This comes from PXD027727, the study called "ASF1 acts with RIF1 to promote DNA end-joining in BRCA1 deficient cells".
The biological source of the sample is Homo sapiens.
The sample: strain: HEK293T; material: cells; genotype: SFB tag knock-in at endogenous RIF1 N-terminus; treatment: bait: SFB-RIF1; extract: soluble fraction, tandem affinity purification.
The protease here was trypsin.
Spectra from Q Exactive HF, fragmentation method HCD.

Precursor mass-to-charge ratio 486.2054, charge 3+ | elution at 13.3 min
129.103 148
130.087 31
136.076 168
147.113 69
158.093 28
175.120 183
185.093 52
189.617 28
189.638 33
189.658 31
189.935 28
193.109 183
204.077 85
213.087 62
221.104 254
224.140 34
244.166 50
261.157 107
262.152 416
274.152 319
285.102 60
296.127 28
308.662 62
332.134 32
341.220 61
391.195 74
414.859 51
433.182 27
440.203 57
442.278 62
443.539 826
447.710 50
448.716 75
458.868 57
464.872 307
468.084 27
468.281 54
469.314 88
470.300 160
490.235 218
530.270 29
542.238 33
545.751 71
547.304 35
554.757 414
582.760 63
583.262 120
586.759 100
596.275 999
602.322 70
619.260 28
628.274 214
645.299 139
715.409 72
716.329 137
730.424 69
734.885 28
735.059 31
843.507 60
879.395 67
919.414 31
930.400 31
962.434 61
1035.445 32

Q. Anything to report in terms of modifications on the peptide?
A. Yes. Modification entry: oxidation on M2 and oxidation on M4.

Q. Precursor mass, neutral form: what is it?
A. First m/z − 1.00728, then × 3: 1455.594 Da.

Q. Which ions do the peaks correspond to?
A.
- 175.120: y1+
- 262.152: y2+
- 391.195: y3+
- 274.152: y4++
- 448.716: y7++
- 586.759: y9++
- 285.102: b2+
- 158.093: y1-NH3+
- 530.270: y4-NH3+
- 645.299: y5-NH3+
- 716.329: y6-NH3+
- 879.395: y7-NH3+
- 440.203: y7-NH3++
- 554.757: y9-CH4SO++
- 221.104: b2-CH4SO+
- 464.872: prec-CH4SO+++
- 136.076: imm(Y)

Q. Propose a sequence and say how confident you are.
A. HM(ox)EM(ox)YADRESR [0.99]

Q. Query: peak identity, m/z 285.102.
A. m/z 285.102 is labelled b2+, which refers to the first 2 residues (HM), charge 1+.

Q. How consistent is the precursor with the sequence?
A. Compared with the calculated m/z (486.2030), the error amounts to +5.0 ppm.